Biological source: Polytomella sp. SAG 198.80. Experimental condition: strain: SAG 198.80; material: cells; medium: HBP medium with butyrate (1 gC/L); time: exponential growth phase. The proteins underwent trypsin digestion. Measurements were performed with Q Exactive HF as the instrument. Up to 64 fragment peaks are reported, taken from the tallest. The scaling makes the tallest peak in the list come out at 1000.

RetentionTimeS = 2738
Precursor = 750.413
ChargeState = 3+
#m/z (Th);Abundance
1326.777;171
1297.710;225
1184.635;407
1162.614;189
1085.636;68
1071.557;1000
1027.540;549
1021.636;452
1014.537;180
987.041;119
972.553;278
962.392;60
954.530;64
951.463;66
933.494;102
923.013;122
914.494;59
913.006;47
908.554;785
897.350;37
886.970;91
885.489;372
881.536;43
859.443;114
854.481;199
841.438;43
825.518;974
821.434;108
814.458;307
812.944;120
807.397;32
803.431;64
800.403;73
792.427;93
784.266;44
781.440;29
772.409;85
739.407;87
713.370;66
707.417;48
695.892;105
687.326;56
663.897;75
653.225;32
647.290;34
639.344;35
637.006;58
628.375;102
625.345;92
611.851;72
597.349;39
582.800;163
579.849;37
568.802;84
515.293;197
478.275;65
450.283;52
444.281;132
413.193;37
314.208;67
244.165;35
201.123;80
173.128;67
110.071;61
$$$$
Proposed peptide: LVGAHFFSPAHIM[Oxidation]PLLEVVR
Confidence: 90%
Modifications: oxidation on M13
Molecular formula: C106H165N27O25S
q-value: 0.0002
Source protein: 3-hydroxyacyl-CoA dehydrogenase (PPAR00522_LOCUS4198, A0A7S0UTE4)
Location: 444-463
Order not shown by the fragments: L1-H5, P9-A10, P14-R20
Peak identities: 825.518 is y7+, 908.554 is y8-CH4SO+, 1027.540 is b10+, 1021.636 is y9-CH4SO+, 972.553 is y8+, 1326.777 is y12-CH4SO+, 582.800 is b11++, 812.944 is y14++, 859.443 is b8+, 695.892 is y12++, 625.345 is b6+, 739.407 is y13++, 772.409 is b7+, 663.897 is y12-CH4SO++, 611.851 is y10++, 1085.636 is y9+, 478.275 is b5+, 954.530 is y8-H2O+, 110.071 is imm(H), 450.283 is a5+, 707.417 is y13-CH4SO++, 841.438 is b8-H2O+, 597.349 is a6+, 413.193 is int. GAHF, 579.849 is y10-CH4SO++, 639.344 is b12++
Apparently also in the isolation window: KDM[Oxidation]M[Oxidation]DMLEFAGLHGVKPMIETFPLSK/4 at m/z 750.12, with 444.281 is y4+, 653.225 is b5+, 784.266 is b6+, 821.434 is y7+, 897.350 is b7+, 1162.614 is y10+